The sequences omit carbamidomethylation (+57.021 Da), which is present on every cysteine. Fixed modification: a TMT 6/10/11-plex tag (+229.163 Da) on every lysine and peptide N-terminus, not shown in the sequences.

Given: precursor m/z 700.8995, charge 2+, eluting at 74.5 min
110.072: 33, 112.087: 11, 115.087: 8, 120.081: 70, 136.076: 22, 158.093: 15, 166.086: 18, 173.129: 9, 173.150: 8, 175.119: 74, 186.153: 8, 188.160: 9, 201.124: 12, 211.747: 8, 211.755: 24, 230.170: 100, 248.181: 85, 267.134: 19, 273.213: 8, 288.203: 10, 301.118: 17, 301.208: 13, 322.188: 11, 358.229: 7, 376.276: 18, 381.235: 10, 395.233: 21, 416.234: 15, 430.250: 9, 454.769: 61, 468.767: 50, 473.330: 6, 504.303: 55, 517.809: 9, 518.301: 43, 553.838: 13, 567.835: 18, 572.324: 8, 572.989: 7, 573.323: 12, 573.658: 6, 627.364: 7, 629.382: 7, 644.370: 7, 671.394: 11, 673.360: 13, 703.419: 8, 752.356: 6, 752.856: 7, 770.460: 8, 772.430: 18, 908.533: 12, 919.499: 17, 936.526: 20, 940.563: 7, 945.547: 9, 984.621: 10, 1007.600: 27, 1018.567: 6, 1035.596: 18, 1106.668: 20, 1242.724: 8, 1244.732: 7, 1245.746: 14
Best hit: QRFQFVVTF
Assignment confidence: 99%
Modifications: only the fixed ones
Formula: C65[13C]4H102N15[15N]O15
Theoretical neutral mass: 1399.7815 Da
Organism: Synechococcus elongatus
Fragment matches: 112.087 is R-NH3 immonium | 120.081 is F immonium | 166.086 is y1 | 230.170 is cleaved tag | 267.134 is y2 | 358.229 is b1 | 395.233 is b4^2+ | 468.767 is b5^2+ | 518.301 is b6^2+ | 567.835 is b7^2+ | 644.370 is b3-NH3 | 772.430 is b4-NH3 | 908.533 is a5 | 919.499 is b5-NH3 | 936.526 is b5 | 1007.600 is a6 | 1018.567 is b6-NH3 | 1035.596 is b6
Probable co-eluting peptide: ADVGVVLGLATR, charge 2, m/z 700.42; its peaks: 175.119 is y1 | 416.234 is b2 | 572.324 is b4 | 671.394 is b5 | 770.460 is b6 | 940.563 is b8 | 984.621 is y10

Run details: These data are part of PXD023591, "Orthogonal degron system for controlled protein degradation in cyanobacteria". Biological source: Synechococcus elongatus PCC 7942 = FACHB-805. Conditions of this sample: strain: PCC 7942; method: TMT labelling, nanoLC-MS/MS Q Exactive HF-X, HCD DDA; mixed conditions: uninduced, 2 h induced, 4 h induced degron system (3 replicates each). Cleaved with trypsin.